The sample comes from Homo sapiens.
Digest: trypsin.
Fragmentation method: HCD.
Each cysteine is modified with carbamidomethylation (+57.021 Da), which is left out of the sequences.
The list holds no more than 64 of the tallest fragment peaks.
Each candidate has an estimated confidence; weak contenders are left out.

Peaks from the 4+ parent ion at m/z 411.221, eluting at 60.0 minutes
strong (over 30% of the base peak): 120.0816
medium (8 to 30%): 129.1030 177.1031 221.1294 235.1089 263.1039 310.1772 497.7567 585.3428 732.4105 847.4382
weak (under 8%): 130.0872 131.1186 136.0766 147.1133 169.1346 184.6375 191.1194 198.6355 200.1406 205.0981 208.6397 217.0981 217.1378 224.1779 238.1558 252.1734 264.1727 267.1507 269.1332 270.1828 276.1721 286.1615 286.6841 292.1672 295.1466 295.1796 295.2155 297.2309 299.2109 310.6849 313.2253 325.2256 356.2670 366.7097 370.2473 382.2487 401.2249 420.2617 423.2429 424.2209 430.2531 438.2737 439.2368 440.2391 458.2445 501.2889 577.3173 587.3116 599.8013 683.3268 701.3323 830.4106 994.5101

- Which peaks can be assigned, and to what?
  147.1133 = y(1) +K, 310.1772 = y(2) +Y, 438.2737 = y(3) +K, 585.3428 = y(4) +F, 732.4105 = y(5) +F, 366.7097 = y(5)^2, 847.4382 = y(6) +D, 424.2209 = y(6)^2, 994.5101 = y(7) +F, 497.7567 = y(7)^2, 599.8013 = y(9)^2 +GF, 200.1406 = b(2) +AK, 313.2253 = b(3) +L, 501.2889 = b(5) +MG, 129.1030 = y(1)-18, 130.0872 = y(1)-17, 292.1672 = y(2)-18, 420.2617 = y(3)-18, 830.4106 = y(6)-17, 295.2155 = b(3)-18, 177.1031 = internal GF-28, 205.0981 = internal GF, 235.1089 = internal FD-28, 263.1039 = internal FD, 267.1507 = internal FF-28, 276.1721 = internal FK, 295.1466 = internal FF, 423.2429 = internal FFK, 430.2531 = internal KLMG, 439.2368 = internal FKY, 120.0816 = Imm-F, 136.0766 = Imm-Y

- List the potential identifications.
  AKLMGFFDFFKYK (confidence 0.99)

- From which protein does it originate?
  Protein O-glucosyltransferase 3 (POGLUT3, Q7Z4H8), residues 356 to 368.

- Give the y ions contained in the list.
  y1, y2, y3, y4, y5, y6, y7 and y9.

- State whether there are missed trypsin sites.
  2 (after K2 and K11).

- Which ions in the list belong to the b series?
  b2, b3 and b5.